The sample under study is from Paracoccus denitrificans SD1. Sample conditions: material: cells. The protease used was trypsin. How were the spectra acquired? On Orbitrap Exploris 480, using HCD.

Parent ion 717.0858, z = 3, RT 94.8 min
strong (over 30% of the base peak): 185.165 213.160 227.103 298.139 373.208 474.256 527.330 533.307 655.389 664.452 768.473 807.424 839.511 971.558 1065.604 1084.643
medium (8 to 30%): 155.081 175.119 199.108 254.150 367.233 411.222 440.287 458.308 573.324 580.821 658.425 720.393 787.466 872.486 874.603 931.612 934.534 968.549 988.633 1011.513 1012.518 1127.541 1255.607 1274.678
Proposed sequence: KISFEIPGVLPEAIQPVGVR, 90%
Elemental formula: C100H165N25O27
Calculated mass: 2148.2307 Da
Backbone bonds with an ion: 9 of 19
Protein match: 40-residue YVTN family beta-propeller repeat protein (Pden_0027, A1AY00)
Residues: 216-235
Neutral mass: 2148.236 Da
Interpreted peaks: 1065.604 (y10), 527.330 (y5), 971.558 (b9), 227.103 (internal-PE), 1084.643 (b10), 533.307 (y10++), 655.389 (y6), 298.139 (internal-PEA), 839.511 (y8), 768.473 (y7), 872.486 (b8), 199.108 (internal-PE-CO), 968.549 (y9), 254.150 (internal-PGV), 175.119 (y1), 155.081 (internal-PG), 411.222 (internal-LPEA), 367.233 (internal-IPGV)
Probably mixed in: VILNPGVSLGADGFSFVTPEK, charge 3, m/z 716.38; its peaks: 213.160 (b2), 373.208 (y3), 440.287 (b4), 474.256 (y4), 573.324 (y5), 720.393 (y6), 807.424 (y7), 1011.513 (y9)